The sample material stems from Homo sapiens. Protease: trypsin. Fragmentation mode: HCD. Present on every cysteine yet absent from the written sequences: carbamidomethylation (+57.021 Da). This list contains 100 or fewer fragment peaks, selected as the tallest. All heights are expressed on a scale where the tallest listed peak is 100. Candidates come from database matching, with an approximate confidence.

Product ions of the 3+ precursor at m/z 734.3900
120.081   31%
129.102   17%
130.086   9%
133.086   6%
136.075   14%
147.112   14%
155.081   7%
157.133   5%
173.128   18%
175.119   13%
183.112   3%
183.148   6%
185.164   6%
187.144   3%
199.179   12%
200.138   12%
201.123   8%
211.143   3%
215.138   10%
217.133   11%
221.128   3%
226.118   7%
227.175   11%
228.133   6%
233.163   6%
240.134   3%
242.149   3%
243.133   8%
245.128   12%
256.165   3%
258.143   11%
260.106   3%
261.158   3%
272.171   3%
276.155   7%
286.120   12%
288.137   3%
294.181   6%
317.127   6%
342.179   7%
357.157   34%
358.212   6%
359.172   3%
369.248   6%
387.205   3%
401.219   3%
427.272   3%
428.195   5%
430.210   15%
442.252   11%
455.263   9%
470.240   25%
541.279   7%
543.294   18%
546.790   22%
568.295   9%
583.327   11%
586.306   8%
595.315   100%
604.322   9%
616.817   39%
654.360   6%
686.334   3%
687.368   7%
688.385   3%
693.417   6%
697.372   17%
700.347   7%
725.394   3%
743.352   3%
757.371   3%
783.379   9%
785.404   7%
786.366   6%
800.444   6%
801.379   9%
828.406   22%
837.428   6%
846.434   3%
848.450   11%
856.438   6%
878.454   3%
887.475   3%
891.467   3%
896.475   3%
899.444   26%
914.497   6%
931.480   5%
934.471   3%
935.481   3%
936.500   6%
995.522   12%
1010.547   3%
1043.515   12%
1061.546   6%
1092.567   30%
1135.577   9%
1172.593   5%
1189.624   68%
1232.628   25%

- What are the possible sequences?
  1) (carb)-ILMAAPGMAIPPFIMNTLEK - 90%

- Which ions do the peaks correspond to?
  * 595.315 = y10²⁺
* 1189.624 = y10
* 357.157 = int APGM
* 120.081 = Imm-F
* 1092.567 = y9
* 899.444 = b9
* 470.240 = int PGMAI
* 828.406 = b8
* 546.790 = y9²⁺
* 543.294 = b5
* 129.102 = a1
* 697.372 = b7
* 147.112 = y1
* 995.522 = y8
* 245.128 = int PF
* 286.120 = int PGM
* 217.133 = int PF-CO
* 848.450 = y7
* 258.143 = y2-H2O
* 215.138 = int TL
* 604.322 = y5
* 130.086 = y1-NH3
* 455.263 = int IPPF
* 586.306 = y10-H2O²⁺
* 243.133 = int LE
* 226.118 = int APG
* 342.179 = int PPF
* 700.347 = int PPFIMN
* 276.155 = y2
* 155.081 = int PG
* 687.368 = y12²⁺
* 233.163 = int FI-CO
* 183.148 = int IP-CO
* 358.212 = int PFI
* 856.438 = y16-H2O²⁺
* 1172.593 = y10-NH3
* 401.219 = b3
* 387.205 = int LMAA
* 211.143 = int IP
* 187.144 = int TL-CO
* 359.172 = int IMN
* 260.106 = int GMA
* 261.158 = int FI
* 240.134 = int AAP

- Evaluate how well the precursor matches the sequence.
  Theoretical m/z = 734.3892, thus error = +1.1 ppm.

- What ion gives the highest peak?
  The ion y10²⁺ gives the peak at m/z 595.315; it corresponds to the last 10 residues (PPFIMNTLEK), charge 2+.